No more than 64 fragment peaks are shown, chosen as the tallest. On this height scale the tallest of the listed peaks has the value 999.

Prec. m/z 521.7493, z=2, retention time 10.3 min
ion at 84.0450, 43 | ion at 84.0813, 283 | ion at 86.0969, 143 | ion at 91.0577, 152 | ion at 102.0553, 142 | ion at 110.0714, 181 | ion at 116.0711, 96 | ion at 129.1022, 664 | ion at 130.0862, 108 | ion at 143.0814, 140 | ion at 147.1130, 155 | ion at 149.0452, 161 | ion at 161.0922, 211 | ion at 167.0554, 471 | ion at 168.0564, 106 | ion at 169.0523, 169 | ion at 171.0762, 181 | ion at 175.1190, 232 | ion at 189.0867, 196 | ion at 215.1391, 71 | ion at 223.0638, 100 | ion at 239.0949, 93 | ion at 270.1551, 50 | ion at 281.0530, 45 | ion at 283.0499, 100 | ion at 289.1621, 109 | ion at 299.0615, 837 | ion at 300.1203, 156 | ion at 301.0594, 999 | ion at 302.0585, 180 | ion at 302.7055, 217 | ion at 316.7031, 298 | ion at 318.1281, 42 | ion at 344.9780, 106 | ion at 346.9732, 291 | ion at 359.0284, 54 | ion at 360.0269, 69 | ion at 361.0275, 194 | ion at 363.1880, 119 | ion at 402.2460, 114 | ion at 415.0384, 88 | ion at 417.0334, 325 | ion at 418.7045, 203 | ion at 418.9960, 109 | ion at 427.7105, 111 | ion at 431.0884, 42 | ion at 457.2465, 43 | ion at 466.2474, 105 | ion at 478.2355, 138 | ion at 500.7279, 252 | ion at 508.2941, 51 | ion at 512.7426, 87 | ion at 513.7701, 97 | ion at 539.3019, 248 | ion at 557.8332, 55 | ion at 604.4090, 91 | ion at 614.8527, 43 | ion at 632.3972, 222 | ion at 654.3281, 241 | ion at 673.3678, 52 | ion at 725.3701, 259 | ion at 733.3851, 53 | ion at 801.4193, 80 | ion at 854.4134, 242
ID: STEADHLNR, probability 99%
Matched intensity: 30%
Cleavages seen: 8 of 8
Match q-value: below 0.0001
Observed mass: 1041.484 Da
Explained peaks: [(175.1190, "y1"), (289.1621, "y2"), (402.2460, "y3"), (539.3019, "y4"), (270.1551, "y4^2"), (654.3281, "y5"), (725.3701, "y6"), (363.1880, "y6^2"), (854.4134, "y7"), (427.7105, "y7^2"), (478.2355, "y8^2"), (189.0867, "b2"), (318.1281, "b3"), (418.7045, "y7-H2O^2"), (171.0762, "b2-H2O"), (300.1203, "b3-H2O"), (161.0922, "a2"), (512.7426, "parent-H2O^2"), (84.0450, "imm. E-H2O"), (86.0969, "imm. L/I"), (102.0553, "imm. E"), (110.0714, "imm. H")]

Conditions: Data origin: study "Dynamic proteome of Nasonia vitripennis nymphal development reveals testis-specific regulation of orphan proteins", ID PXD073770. The analysed material came from Nasonia vitripennis. Proteomic profiling of heads, legs and testes of Nasonia vitripennis males across four successive pupal stages (white, red-eyed white, bicolor, black nymph), with a focus on testis differentiation. Each tissue and stage was sampled as three independent pools of 64 wasps. The protease used was trypsin. The mass spectrometer used for acquisition was Q Exactive HF.